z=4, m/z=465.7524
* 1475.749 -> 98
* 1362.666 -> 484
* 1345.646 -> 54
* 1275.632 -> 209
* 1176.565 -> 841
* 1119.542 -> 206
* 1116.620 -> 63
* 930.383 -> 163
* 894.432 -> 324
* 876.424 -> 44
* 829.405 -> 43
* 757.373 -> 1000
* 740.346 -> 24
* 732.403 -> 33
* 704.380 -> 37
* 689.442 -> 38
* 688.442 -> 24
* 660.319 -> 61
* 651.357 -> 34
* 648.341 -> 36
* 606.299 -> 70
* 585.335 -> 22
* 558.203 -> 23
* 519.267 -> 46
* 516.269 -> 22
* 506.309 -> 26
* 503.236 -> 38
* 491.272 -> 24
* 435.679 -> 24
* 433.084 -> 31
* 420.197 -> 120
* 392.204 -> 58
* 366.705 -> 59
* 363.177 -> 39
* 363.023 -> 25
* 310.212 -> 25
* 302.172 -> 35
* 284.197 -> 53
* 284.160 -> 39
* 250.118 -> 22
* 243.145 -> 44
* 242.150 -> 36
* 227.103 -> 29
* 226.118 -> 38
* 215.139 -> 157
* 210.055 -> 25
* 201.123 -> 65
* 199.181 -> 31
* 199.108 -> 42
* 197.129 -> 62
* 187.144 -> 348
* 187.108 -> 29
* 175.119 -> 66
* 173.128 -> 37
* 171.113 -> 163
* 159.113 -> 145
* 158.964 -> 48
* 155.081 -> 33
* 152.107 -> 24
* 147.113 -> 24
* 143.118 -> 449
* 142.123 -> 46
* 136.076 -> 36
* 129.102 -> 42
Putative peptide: GILTLSVGPQHPGSGHFR (confidence 99%)
Calculated monoisotopic mass: 1858.9802 Da
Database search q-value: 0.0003
Protein match: NADH-quinone oxidoreductase subunit D (nuoD, A0A2K5AP99)
Location: 33-50
Residues the ladder does not order: G1-I2, P9-Q10, G13-S14, G15-F17
Fragment ions:
- a2, 143.118
- int GP, 155.081
- int SV-CO, 159.113
- b2, 171.113
- int LS-CO, 173.128
- y1, 175.119
- int SV, 187.108
- int LT-CO, 187.144
- int LT-H2O, 197.129
- int LS, 201.123
- int LT, 215.139
- int PQ, 226.118
- int TLS-H2O, 284.160
- b3, 284.197
- int TLS, 302.172
- int PQH, 363.177
- int GPQH, 420.197
- y9-NH3++, 503.236
- y4, 516.269
- y6, 660.319
- y7-NH3, 740.346
- y7, 757.373
- y8-H2O, 876.424
- y8, 894.432
- y10, 1119.542
- y11, 1176.565
- y12, 1275.632
- y13-NH3, 1345.646
- y13, 1362.666
- y14, 1475.749

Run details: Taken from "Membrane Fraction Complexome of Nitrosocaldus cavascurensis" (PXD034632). Sample organism: Candidatus Nitrosocaldus cavascurensis. The study investigates the subunit composition of the archaeal ammonia monooxygenase (AMO) complex using blue-native PAGE complexome profiling of membrane protein complexes. This dataset covers the thermophilic ammonia-oxidizing archaeon Nitrosocaldus cavascurensis, grown as a bioreactor batch culture; selected gel bands from one membrane preparation were analysed by mass spectrometry. Sample conditions: material: cell membrane fraction; medium: freshwater medium with 1 mM ammonium chloride and 1 mM pyruvate; setting: bioreactor batch culture at 68 °C, pH 7.0; extract: n-dodecyl-beta-D-maltoside solubilized membrane proteins, blue-native PAGE gel bands. The proteins underwent trypsin digestion. Acquisition instrument: Q Exactive HF. Charge deconvolution was applied to those fragments whose charge was readable.